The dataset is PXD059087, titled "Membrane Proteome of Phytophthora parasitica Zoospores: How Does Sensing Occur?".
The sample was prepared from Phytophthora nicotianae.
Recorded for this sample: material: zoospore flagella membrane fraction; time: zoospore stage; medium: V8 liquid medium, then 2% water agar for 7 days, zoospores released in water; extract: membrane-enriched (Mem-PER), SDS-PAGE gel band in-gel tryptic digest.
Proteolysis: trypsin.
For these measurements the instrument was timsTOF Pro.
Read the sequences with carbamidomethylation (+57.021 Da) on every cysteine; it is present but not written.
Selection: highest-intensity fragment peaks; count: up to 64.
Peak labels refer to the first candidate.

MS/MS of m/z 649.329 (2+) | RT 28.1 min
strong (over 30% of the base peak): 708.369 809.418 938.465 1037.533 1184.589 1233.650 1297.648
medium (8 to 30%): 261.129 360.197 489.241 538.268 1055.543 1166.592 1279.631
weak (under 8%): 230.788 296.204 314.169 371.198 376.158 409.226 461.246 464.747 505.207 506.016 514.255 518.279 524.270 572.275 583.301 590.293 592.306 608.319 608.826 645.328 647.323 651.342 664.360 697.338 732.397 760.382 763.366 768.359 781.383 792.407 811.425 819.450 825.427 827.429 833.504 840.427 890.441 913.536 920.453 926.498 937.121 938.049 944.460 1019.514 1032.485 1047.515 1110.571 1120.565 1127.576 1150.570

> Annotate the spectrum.
261.129 [b2], 360.197 [b3], 376.158 [int(M(+15.99)VE)], 409.226 [y3], 461.246 [a4], 489.241 [b4], 538.268 [y4], 572.275 [b5-H2O], 590.293 [b5], 647.323 [b6], 651.342 [y5], 708.369 [y6], 732.397 [a7], 760.382 [b7], 792.407 [y7-NH3], 809.418 [y7], 920.453 [y8-H2O], 938.465 [y8], 1019.514 [y9-H2O], 1037.533 [y9], 1120.565 [y10-CH4SO], 1184.589 [y10], 1297.648 [precursor]

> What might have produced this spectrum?
LM(+15.99)VETGLESFR (99%)

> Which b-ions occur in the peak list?
b2, b3, b4, b5, b6 and b7.

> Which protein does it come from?
Beta-glucosidase 32 (AM587_10010617, A0A0W8DZW4), residues 87 to 97 (not unique: other genes encoding it, 6).